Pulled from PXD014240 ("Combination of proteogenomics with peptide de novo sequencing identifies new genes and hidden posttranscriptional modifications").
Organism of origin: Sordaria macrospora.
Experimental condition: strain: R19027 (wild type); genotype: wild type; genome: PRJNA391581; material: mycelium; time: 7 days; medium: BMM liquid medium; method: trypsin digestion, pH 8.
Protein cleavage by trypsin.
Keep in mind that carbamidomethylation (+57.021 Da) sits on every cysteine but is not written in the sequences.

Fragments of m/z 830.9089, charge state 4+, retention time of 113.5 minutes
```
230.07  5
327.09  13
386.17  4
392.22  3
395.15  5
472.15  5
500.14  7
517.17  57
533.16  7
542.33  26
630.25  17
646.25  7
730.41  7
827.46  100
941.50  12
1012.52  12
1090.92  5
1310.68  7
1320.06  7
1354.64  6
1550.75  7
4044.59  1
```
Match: [+42.0106]-MDNNIPVTGLDDLTAHM[+15.9949]DALIANPSTPLNAK, low, 60%
Observed mass: 3319.606 Da
Marked peaks: {"500.14": "b4-NH3", "517.17": "b4", "542.33": "y5", "630.25": "b5", "730.41": "y7", "827.46": "y8", "941.50": "y9"}